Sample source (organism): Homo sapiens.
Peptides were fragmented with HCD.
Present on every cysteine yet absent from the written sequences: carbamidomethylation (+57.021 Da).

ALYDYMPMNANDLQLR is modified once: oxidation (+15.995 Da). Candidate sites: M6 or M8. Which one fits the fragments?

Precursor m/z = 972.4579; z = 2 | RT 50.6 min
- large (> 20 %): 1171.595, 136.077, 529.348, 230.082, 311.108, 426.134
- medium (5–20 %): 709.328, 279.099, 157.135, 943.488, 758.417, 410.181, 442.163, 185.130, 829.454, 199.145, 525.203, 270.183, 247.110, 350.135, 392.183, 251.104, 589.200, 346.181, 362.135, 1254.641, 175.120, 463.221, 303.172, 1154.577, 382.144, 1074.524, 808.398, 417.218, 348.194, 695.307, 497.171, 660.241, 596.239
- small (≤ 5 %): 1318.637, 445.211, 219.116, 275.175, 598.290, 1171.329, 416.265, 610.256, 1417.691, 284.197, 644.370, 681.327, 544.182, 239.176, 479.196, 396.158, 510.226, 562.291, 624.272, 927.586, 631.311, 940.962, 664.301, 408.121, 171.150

The peptide is ALYDYM(ox)PMNANDLQLR; the site is M6. Fits M6, not M8: y9 at 1074.524 and y10 at 1171.595.

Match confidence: 99%
What each peak is: imm. Y = 136.077, a2 = 157.135, y1 = 175.120, b2 = 185.130, int YD-CO = 251.104, int YD = 279.099, int YM(ox) = 311.108, b3 = 348.194, int LYD = 392.183, y3 = 416.265, int DYM(ox) = 426.134, int YDY = 442.163, b4-H2O = 445.211, b4 = 463.221, y4 = 529.348, int YDYM(ox) = 589.200, y5 = 644.370, y6 = 758.417, y7 = 829.454, y8 = 943.488, y9 = 1074.524, y10-NH3 = 1154.577, y10 = 1171.595, y11 = 1318.637, y12-CH4SO = 1417.691